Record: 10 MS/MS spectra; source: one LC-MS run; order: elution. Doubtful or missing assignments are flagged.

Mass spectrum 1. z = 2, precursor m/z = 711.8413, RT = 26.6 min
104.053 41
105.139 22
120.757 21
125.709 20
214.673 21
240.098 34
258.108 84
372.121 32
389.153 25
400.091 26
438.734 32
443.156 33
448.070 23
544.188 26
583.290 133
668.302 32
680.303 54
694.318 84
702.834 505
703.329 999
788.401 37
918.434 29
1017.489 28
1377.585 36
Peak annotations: -
Peptide: not identified

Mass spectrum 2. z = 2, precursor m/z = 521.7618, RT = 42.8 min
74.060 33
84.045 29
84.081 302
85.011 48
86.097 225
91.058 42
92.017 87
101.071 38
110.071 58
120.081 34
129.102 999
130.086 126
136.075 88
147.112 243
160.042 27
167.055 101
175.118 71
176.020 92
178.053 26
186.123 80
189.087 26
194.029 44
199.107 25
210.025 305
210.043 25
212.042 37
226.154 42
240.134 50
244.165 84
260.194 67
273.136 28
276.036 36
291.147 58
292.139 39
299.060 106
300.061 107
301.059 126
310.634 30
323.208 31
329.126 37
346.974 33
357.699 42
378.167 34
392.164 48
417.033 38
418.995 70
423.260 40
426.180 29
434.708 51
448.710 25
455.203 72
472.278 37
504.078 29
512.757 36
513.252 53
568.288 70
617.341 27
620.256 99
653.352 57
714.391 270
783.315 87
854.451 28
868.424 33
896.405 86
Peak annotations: y1-H2O at 129.10, K-NH3 immonium at 84.08, y6 at 714.39, y1 at 147.11, L/I immonium at 86.10, y1-NH3 at 130.09, b6 at 620.26, Y immonium at 136.08, b7 at 783.32, b8 at 896.41, internal PGHY at 455.20, internal PGHYI at 568.29, y2 at 260.19, H immonium at 110.07, prec-NH3^2+ at 513.25, b7^2+ at 392.16, y6^2+ at 357.70, y3 at 423.26, internal PGH at 292.14, b3 at 329.13, prec-H2O^2+ at 512.76, b6^2+ at 310.63, b4 at 426.18, y5 at 617.34, b8^2+ at 448.71
Peptide: C[+39.9949]GKPGHYIK
Chance of being right: 0.60
Alternatives: something else - 0.40

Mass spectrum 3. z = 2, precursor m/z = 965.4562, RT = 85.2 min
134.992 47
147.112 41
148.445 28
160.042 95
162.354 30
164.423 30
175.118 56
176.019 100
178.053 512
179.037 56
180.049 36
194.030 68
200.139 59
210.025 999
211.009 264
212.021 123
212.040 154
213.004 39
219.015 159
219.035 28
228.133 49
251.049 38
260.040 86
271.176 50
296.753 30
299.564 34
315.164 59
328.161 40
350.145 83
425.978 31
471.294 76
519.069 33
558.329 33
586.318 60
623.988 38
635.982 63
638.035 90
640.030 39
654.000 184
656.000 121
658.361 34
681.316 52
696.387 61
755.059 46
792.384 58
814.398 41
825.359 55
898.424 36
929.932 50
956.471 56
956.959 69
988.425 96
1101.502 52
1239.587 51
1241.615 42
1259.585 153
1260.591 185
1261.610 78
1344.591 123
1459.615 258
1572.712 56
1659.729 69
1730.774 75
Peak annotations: y13 at 1459.62, y12 at 1344.59, y8 at 988.43, b5 at 471.29, y16 at 1730.77, y15 at 1659.73, b6 at 586.32, b2 at 200.14, y14 at 1572.71, y7 at 825.36, y5 at 681.32, y9 at 1101.50, b3 at 271.18, y17^2+ at 929.93, y1 at 147.11
Peptide: AKASLN[+0.9840]GADIYSGC[+57.0215]C[+57.0215]TLK
Chance of being right: 0.99
Alternatives: n/a
Mass error: +0.3 ppm
Matched intensity: 20%
Residues whose order the peaks leave open: G7-D9, S12-G13, C14-L17

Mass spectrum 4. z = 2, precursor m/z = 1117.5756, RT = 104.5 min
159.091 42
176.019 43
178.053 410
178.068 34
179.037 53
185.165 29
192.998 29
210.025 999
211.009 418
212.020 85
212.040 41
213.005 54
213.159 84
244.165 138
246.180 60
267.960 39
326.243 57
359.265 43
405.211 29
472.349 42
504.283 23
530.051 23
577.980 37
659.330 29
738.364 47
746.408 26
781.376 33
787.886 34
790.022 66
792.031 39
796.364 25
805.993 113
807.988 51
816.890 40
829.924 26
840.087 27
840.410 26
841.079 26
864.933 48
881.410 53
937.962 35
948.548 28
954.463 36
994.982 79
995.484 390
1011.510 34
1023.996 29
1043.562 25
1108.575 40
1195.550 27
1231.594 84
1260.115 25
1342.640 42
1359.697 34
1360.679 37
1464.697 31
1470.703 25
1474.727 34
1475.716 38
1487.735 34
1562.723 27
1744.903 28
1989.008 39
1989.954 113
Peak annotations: b2 at 213.16, y11 at 1231.59, y2 at 246.18, b3 at 326.24, b15^2+ at 881.41, y3 at 359.27, y12-NH3 at 1342.64, y4 at 472.35, b14^2+ at 816.89, prec-NH3^2+ at 1108.58, y16^2+ at 954.46, b16^2+ at 937.96, b13^2+ at 781.38, b11^2+ at 659.33, a2 at 185.17, b6 at 746.41
Peptide: VIIYQEKQGEEEDAEIIVK with an M+1 precursor
Chance of being right: 0.80
Alternatives: something else - 0.20

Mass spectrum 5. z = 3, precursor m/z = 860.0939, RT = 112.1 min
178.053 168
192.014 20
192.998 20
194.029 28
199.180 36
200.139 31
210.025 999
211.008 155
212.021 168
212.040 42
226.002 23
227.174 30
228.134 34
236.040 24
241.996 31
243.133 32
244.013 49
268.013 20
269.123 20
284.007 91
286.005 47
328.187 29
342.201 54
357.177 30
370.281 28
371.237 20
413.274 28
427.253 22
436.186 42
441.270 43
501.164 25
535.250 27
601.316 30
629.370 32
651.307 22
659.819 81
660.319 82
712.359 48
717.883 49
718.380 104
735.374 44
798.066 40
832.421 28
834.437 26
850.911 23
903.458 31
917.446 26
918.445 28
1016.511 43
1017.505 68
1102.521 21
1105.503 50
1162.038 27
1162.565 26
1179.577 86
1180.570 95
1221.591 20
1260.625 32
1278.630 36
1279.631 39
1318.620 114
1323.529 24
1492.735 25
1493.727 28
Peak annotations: y12 at 1318.62, y12^2+ isotope at 660.32, y12^2+ at 659.82, b10 isotope at 1017.51, y6 at 735.37, b10 at 1016.51, y3 at 436.19, b2 at 228.13, a2 at 200.14, b9 isotope at 918.45, y4 at 535.25, b9 at 917.45, y7 at 834.44, y12-NH3^2+ at 651.31, y11 at 1221.59
Peptide: NLGKMTANSVLEPGNSEVSLVC[+57.0215]EK with an M+2 precursor
Chance of being right: 0.70
Alternatives: NLGKMTAN[+0.9840]SVLEPGNSEVSLVC[+57.0215]EK with an M+1 precursor - 0.20
Deamidation and a 13C precursor both add about 1 Da.

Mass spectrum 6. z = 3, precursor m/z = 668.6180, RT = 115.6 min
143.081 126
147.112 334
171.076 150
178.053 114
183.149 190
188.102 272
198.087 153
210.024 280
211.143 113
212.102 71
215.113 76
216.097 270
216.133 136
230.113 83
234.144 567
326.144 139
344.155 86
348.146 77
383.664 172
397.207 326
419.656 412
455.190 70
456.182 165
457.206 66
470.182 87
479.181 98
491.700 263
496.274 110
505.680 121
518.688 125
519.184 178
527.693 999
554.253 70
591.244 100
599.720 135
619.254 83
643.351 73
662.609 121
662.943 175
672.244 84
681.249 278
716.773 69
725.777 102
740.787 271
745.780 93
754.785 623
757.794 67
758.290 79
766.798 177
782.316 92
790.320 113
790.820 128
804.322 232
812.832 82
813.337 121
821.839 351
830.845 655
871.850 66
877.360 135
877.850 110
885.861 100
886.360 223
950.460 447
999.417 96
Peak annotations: y14^2+ at 830.85, y2 at 234.14, y8 at 950.46, y14-H2O^2+ at 821.84, y1 at 147.11, y3 at 397.21, a2 at 188.10, b2 at 216.10, y15-NH3^2+ at 886.36, internal PI-CO at 183.15, prec-NH3^3+ at 662.94, b2-H2O at 198.09, b3-H2O at 326.14, y2-H2O at 216.13, prec-H2O^3+ at 662.61, internal PI at 211.14, y4 at 496.27, y12^2+ at 725.78, y15-H2O^2+ at 885.86, y13^2+ at 782.32, b3 at 344.16, internal TQ at 230.11, internal TQ-H2O at 212.10, internal GSYF at 455.19, y12-H2O^2+ at 716.77
Peptide: NTQPIMDTDGSYFVYSK and a calcium ion in place of two protons (+37.947 Da), position not fixed by the fragments
Chance of being right: 0.90
Alternatives: n/a

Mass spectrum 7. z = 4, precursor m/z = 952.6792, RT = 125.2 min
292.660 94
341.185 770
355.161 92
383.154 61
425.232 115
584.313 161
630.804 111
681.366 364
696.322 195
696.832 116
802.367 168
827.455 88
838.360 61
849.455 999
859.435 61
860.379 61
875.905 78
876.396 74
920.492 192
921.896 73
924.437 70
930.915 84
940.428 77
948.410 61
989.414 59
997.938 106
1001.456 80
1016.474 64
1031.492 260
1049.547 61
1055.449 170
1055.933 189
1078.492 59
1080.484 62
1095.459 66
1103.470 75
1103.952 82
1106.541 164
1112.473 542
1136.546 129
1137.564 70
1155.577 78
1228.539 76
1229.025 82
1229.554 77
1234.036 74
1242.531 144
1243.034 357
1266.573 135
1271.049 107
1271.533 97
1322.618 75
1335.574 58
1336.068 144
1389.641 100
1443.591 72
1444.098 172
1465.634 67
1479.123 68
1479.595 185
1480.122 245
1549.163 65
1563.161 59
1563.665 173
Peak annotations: y9 at 849.46, y7^2+ at 341.19, b20^2+ at 1112.47, y7 at 681.37, b22^2+ isotope at 1243.03, b12^2+ at 696.32, y10 at 920.49, b29^2+ isotope at 1563.67, b26^2+ isotope at 1444.10, b18^2+ at 1055.45, b14^2+ at 802.37, y6 at 584.31, b24^2+ isotope at 1336.07, b22^2+ at 1242.53, y9^2+ at 425.23, b11^2+ at 630.80, b23^2+ at 1271.05, b17^2+ at 997.94, y6^2+ at 292.66, b20-NH3^2+ at 1103.95, b15^2+ at 875.91, b16^2+ at 940.43, b20-H2O^2+ at 1103.47, y14 at 1322.62, b26^2+ at 1443.59, b27^2+ at 1479.12, y11 at 1049.55, b17-NH3^2+ at 989.41, b29^2+ at 1563.16, b24^2+ at 1335.57
Peptide: REAPYGAPRFDMPDFEDDGGPYGESEAPAPPGPGTR with an M+2 precursor
Chance of being right: 0.90
Alternatives: n/a
Matched intensity: 64%
Residues whose order the peaks leave open: R1-D11, P13-D14, P21-Y22, P28-A29, P31-R36

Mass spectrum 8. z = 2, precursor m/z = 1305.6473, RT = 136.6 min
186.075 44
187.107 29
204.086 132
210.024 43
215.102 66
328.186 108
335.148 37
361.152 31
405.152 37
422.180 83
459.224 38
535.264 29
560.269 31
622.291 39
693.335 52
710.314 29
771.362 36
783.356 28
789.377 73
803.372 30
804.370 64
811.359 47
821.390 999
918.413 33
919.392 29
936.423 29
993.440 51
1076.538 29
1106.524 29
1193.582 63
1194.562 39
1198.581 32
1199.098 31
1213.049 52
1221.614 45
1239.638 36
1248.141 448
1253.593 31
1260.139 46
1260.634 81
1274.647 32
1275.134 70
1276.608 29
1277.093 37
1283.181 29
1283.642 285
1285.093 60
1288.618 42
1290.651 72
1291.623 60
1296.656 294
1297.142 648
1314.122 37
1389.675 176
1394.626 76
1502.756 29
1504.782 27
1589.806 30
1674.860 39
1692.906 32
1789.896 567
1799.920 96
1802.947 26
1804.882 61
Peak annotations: -
Peptide: unassigned

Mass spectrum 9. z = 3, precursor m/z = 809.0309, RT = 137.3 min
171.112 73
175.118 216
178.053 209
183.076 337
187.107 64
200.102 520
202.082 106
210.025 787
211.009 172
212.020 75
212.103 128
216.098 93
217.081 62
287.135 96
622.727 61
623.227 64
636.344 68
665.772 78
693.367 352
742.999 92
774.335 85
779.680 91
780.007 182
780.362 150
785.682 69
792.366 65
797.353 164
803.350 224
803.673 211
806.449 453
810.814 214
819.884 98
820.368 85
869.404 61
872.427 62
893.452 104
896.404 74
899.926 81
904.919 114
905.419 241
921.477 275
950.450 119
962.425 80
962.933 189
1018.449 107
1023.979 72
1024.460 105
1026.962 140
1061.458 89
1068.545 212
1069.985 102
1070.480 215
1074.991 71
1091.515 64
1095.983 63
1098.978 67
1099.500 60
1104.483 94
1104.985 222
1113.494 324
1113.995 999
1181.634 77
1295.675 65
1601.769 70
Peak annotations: -
Peptide: unknown

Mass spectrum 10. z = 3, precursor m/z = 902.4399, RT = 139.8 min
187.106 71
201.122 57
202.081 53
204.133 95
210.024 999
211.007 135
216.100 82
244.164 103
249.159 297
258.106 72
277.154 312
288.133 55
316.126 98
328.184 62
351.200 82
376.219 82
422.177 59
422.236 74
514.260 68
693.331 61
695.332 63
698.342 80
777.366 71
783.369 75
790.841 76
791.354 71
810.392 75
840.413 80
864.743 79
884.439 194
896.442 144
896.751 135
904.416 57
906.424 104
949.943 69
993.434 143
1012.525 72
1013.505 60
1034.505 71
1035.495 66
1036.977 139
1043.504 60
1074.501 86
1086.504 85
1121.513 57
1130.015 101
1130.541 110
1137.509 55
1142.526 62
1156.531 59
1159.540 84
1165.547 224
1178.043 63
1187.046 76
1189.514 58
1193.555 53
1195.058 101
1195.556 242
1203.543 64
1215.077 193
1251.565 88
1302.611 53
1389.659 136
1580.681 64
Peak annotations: b2 at 277.15, a2 at 249.16, y21^2+ at 1165.55, y8 at 884.44, y22^2+ at 1215.08, prec-H2O^3+ at 896.44, y18^2+ at 1036.98, prec-NH3^3+ at 896.75, y20^2+ at 1130.02, y2 at 204.13, b22^2+ at 1251.57, y19^2+ at 1086.50, b3 at 376.22, y3 at 351.20, y6 at 698.34, y23^3+ at 864.74, b14^2+ at 790.84, y22^3+ at 810.39, y4 at 422.24, y9 at 1012.53, y2-NH3 at 187.11, y21^3+ at 777.37, b14 at 1580.68, b21^2+ at 1178.04, b20^2+ at 1142.53, b9 at 1013.51, y21-H2O^2+ at 1156.53, y16^2+ at 904.42, y20-NH3^2+ at 1121.51
Peptide: IYVASVHQDLSDDDIKSVFEAFGK plus a sodium ion in place of a proton (+21.982 Da), site not determined
Chance of being right: 0.90
Alternatives: n/a

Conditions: The study's record names Homo sapiens and Mus musculus. Protease for the digest: trypsin. Instrument used: Q Exactive.